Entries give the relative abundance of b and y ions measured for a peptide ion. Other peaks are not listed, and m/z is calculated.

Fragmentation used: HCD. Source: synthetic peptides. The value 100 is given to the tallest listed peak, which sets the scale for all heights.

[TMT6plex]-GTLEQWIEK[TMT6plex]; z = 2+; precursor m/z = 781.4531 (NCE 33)
287.192/18 = b1
376.276/96 = y1
388.239/39 = b2
501.323/39 = b3
505.318/76 = y2
618.402/56 = y3
630.366/86 = b4
758.425/100 = b5
804.482/64 = y4
932.540/41 = y5
944.504/69 = b6
1057.588/51 = b7
1061.583/33 = y6
1174.667/17 = y7
1186.631/49 = b8
1275.715/9 = y8

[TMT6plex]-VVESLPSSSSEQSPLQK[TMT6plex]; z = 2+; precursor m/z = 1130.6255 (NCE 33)
329.239/47 = b1
376.276/41 = y1
428.307/35 = b2
504.334/23 = y2
557.350/48 = b3
617.418/3 = y3
644.382/80 = b4
714.471/69 = y4
752.396/12 = y12 2+
757.466/100 = b5
801.503/26 = y5
808.938/3 = y13 2+
854.518/3 = b6
929.562/14 = y6
941.551/7 = b7
966.510/2 = y16 2+
1028.583/4 = b8
1058.604/5 = y7
1115.615/8 = b9
1145.636/8 = y8
1202.647/2 = b10
1232.668/6 = y9
1319.700/6 = y10
1331.689/6 = b11
1406.732/3 = y11
1459.748/5 = b12
1503.785/44 = y12
1546.780/6 = b13
1616.869/3 = y13
1703.901/4 = y14
1832.944/2 = y15
1884.975/1 = b16

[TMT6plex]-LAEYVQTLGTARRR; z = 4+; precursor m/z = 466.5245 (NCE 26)
175.119/4 = y1
310.858/1 = y8 3+
343.254/1 = b1
353.544/3 = y9 3+
358.717/9 = y6 2+
386.567/4 = y10 3+
414.291/5 = b2
415.259/13 = y7 2+
440.921/1 = y11 3+
465.783/53 = y8 2+
529.812/100 = y9 2+
543.334/35 = b3
579.347/15 = y10 2+
660.878/3 = y11 2+
706.397/47 = b4
805.466/9 = b5

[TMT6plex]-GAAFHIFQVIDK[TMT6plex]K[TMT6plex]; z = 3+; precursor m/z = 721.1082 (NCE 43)
120.081/9 = imm. F
287.192/8 = b1
357.200/61 = b5 2+
358.229/20 = b2
367.270/21 = y2 2+
376.276/40 = y1
413.742/16 = b6 2+
424.784/2 = y3 2+
429.266/54 = b3
481.326/3 = y4 2+
487.276/4 = b7 2+
530.860/2 = y5 2+
551.306/4 = b8 2+
576.334/100 = b4
594.889/2 = y6 2+
668.424/4 = y7 2+
713.393/37 = b5
733.534/20 = y2
793.495/1 = y9 2+
826.477/8 = b6
848.561/9 = y3
893.524/2 = b12 2+
902.548/3 = y11 2+
961.645/7 = y4
973.546/4 = b7
1060.713/5 = y5
1101.604/3 = b8
1200.673/2 = b9
1335.840/4 = y7
1448.924/2 = y8

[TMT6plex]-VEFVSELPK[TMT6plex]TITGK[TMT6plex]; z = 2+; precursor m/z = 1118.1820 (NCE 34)
329.239/39 = b1
376.276/23 = y1
433.297/26 = y2
458.281/52 = b2
534.345/31 = y3
601.897/43 = y7 2+
605.350/54 = b3
647.429/12 = y4
658.439/27 = y8 2+
704.418/60 = b4
722.961/4 = y9 2+
744.447/9 = b9 2+
748.477/20 = y5
766.477/18 = y10 2+
791.450/21 = b5
794.971/11 = b10 2+
816.011/7 = y11 2+
851.513/13 = b11 2+
889.545/21 = y12 2+
902.037/13 = b12 2+
920.493/68 = b6
930.548/6 = b13 2+
954.066/20 = y13 2+
1033.577/70 = b7
1105.734/5 = y6
1202.787/100 = y7
1315.871/19 = y8
1444.914/5 = y9
1487.887/6 = b9
1531.946/20 = y10
1631.014/6 = y11
1702.019/4 = b11
1778.083/4 = y12
1907.125/4 = y13

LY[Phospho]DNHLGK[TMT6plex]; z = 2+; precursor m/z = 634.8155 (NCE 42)
342.224/10 = y4 2+
357.121/11 = b2
376.276/16 = y1
399.245/2 = y5 2+
433.297/100 = y2
472.148/11 = b3
546.381/56 = y3
578.273/2 = y7 2+
586.191/4 = b4
683.440/8 = y4
723.250/8 = b5
797.483/1 = y5
836.334/1 = b6
912.510/2 = y6

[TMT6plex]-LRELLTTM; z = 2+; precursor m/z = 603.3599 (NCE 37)
150.058/71 = y1
251.106/95 = y2
343.254/34 = b1
352.154/8 = y3
371.245/48 = b4 2+
427.787/64 = b5 2+
478.311/100 = b6 2+
499.355/11 = b2
528.834/75 = b7 2+
628.398/15 = b3
741.482/34 = b4
854.566/61 = b5
863.466/15 = y7
955.614/36 = b6
1056.661/10 = b7

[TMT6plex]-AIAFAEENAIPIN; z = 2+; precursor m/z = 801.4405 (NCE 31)
133.061/4 = y1
246.145/11 = y2
301.207/1 = b1
343.198/100 = y3
414.291/7 = b2
456.282/2 = y4
485.328/8 = b3
632.397/14 = b4
703.434/16 = b5
832.477/17 = b6
961.519/11 = b7
1075.562/15 = b8
1146.599/45 = b9
1259.683/26 = b10

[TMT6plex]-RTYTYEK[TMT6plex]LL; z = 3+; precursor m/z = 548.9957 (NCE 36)
132.102/12 = y1
193.639/23 = b1 2+
244.163/21 = b2 2+
245.186/17 = y2
325.695/11 = b3 2+
376.219/31 = b4 2+
457.750/22 = b5 2+
487.319/62 = b2
522.272/92 = b6 2+
602.444/100 = y3
650.382/53 = b3
700.901/69 = b7 2+
731.486/83 = y4
751.430/29 = b4
757.443/22 = b8 2+
894.550/79 = y5
914.493/29 = b5
995.597/21 = y6
1043.536/72 = b6
1158.661/22 = y7

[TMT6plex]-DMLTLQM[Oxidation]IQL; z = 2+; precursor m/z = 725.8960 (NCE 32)
132.102/7 = y1
260.160/40 = y2
345.197/11 = b1
373.245/8 = y3
476.238/11 = b2
589.322/41 = b3
690.369/100 = b4
803.453/73 = b5
931.512/88 = b6
1078.547/66 = b7
1191.631/20 = b8

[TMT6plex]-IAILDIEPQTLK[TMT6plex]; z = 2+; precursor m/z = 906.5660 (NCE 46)
343.254/75 = b1
376.276/37 = y1
414.291/100 = b2
489.360/15 = y2
527.375/37 = b3
590.407/14 = y3
640.460/11 = b4
718.466/3 = y4
755.486/58 = b5
815.519/19 = y5
868.570/4 = b6
944.561/1 = y6
997.613/4 = b7

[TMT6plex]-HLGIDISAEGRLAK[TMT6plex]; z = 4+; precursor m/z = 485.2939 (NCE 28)
240.660/2 = b2 2+
269.171/15 = b3 2+
325.713/5 = b4 2+
354.215/1 = y8 3+
367.229/14 = b1
376.276/2 = y1
383.226/72 = b5 2+
387.263/13 = y5 2+
391.910/2 = y9 3+
439.768/6 = b6 2+
447.313/1 = y2
451.785/10 = y6 2+
480.313/5 = b2
483.285/5 = b7 2+
487.303/29 = y7 2+
530.819/100 = y8 2+
537.335/19 = b3
587.361/25 = y9 2+
644.875/42 = y10 2+
650.419/4 = b4
701.417/3 = y11 2+
729.927/4 = y12 2+
765.446/9 = b5

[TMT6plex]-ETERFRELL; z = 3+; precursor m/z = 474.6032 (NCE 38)
132.102/96 = y1
245.186/18 = y2
359.213/82 = b1
373.206/64 = b4 2+
417.253/68 = y6 2+
446.740/18 = b5 2+
460.260/100 = b2
481.775/14 = y7 2+
524.790/11 = b6 2+
530.330/18 = y4
532.298/57 = y8 2+
589.303/61 = b3
645.854/4 = b8 2+
677.398/57 = y5
892.473/4 = b5